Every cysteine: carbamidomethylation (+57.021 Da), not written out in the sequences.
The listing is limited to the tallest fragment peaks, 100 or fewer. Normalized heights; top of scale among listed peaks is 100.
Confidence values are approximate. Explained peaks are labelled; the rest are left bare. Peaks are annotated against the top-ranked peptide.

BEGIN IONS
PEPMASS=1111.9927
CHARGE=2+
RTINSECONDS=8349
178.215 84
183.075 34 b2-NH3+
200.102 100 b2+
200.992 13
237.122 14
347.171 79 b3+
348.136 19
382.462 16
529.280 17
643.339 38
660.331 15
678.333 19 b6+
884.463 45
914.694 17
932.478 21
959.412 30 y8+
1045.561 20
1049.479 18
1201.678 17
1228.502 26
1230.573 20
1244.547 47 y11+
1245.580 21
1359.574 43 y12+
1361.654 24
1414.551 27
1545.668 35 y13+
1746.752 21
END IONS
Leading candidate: AQFMSLWDGLDTDHSCQVI, probability 90%
Modified residues: only the fixed ones; Theoretical neutral mass: 2221.9772 Da; Explained intensity: 44%; Bond coverage: 6 of 18; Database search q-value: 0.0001; Protein's organism: Homo sapiens; Precursor neutral mass: 2221.971 Da; Peptide ends: one end was not made by the enzyme; Order not shown by the fragments: A1-Q2, M4-L6, G9-D11, T12-I19

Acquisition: The sample material stems from Homo sapiens. Digestion enzyme: trypsin. Acquisition instrument: Orbitrap Fusion Lumos.